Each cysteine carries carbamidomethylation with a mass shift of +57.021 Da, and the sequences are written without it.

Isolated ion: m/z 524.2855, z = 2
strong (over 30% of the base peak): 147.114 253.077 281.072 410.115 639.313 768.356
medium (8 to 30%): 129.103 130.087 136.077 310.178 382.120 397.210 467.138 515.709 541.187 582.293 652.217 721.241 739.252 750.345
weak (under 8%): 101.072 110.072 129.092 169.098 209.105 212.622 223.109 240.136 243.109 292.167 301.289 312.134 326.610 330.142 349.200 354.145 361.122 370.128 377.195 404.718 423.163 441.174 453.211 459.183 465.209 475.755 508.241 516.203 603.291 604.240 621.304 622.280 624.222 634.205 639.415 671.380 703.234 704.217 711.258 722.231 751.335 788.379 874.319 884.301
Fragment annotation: immonium Q (101.072); immonium H (110.072); y1-H2O (129.103); y1-NH3 (130.087); y1 (147.114); b2 (169.098); b3 (240.136); a4 (349.200); b4 (377.195); y7^2 (404.718); y9^2 (475.755); b6 (603.291); y6 (671.380); b8 (788.379)
Matches:
1) PAAHPEGQLK, probability 80%
2) something else, probability 20%
Observed mass: 1046.556 Da

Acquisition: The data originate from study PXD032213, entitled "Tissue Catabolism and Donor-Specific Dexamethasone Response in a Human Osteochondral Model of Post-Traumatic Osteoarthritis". Organism(s): Homo sapiens. The sample: material: explant culture medium; clinical group: normal (Collins grade 0-1); treatment: no treatment; time: pooled medium days 3-21; medium: low-glucose phenol red-free DMEM. Protease: trypsin. The instrument in this experiment was Q Exactive HF-X; ions were fragmented by HCD.